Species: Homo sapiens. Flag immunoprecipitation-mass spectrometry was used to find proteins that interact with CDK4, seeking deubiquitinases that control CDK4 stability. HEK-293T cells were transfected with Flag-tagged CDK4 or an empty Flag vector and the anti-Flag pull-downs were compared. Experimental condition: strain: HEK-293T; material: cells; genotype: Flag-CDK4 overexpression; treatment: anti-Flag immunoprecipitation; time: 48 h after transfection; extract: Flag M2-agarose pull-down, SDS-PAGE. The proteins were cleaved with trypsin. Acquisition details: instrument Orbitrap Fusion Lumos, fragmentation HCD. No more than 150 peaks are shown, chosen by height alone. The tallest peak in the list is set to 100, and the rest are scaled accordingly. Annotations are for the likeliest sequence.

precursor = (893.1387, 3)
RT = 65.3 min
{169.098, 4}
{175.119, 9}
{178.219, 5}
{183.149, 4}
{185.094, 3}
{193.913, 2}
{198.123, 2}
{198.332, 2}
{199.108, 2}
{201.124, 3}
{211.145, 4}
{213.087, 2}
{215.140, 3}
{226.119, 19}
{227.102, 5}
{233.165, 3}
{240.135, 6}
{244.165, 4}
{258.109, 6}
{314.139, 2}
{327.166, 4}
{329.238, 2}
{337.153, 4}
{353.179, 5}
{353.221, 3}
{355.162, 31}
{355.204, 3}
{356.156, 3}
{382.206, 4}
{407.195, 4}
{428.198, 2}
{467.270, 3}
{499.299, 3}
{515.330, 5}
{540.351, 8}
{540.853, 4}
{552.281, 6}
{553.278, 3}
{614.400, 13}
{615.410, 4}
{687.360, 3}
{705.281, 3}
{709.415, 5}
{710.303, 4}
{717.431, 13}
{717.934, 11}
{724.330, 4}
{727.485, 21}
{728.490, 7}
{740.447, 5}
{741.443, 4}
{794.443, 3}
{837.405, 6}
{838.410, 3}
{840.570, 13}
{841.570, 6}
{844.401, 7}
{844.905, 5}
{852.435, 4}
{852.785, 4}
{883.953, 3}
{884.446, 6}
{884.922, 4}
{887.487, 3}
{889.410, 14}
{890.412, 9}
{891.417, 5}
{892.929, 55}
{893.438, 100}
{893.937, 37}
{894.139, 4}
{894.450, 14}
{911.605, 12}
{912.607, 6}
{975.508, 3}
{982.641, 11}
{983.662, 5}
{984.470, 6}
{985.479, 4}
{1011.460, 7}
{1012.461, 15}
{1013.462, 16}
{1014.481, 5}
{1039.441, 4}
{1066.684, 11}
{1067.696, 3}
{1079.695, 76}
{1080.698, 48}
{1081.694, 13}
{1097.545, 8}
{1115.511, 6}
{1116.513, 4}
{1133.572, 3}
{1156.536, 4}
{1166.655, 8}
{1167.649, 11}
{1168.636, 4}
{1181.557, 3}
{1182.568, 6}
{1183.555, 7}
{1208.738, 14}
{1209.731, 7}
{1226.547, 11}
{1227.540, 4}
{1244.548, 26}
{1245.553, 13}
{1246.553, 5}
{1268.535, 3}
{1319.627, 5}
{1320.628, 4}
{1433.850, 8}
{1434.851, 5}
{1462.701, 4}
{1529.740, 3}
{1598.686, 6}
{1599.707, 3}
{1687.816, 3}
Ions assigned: 175.119 = y1 +R; 515.330 = y4 +NLL; 614.400 = y5 +V; 727.485 = y6 +I; 840.570 = y7 +I; 911.605 = y8 +A; 982.641 = y9 +A; 1079.695 = y10 +P; 540.351 = y10²⁺; 1208.738 = y11 +E; 1433.850 = y13 +PQ; 717.431 = y13²⁺; 889.410 = b9; 1115.511 = b11 +PE; 1244.548 = b12 +E; 382.206 = b5-H2O; 1226.547 = b12-H2O; 169.098 = int(PA); 185.094 = int(DP-CO); 198.123 = int(PQ-CO); 199.108 = int(PE-CO); 213.087 = int(DP); 226.119 = int(PQ); 227.102 = int(PE); 240.135 = int(PAA); 258.109 = int(QE); 337.153 = int(EPQ-H2O); 353.221 = int(PAAI); 355.162 = int(EPQ); 710.303 = int(PEEPQE); 540.853 = y10²⁺ 13C; 717.934 = y13²⁺ 13C; 728.490 = y6 13C; 841.570 = y7 13C; 890.412 = b9 13C; 891.417 = b9 13C2; 912.607 = y8 13C; 1080.698 = y10 13C; 1081.694 = y10 13C2; 1116.513 = b11 13C; 1245.553 = b12 13C; 1246.553 = b12 13C2; 1434.851 = y13 13C
Peptide call: LAGTGLC(pam)SDPEEPQEPAAIIVNLLR, 70%
Neutral mass: 2676.394 Da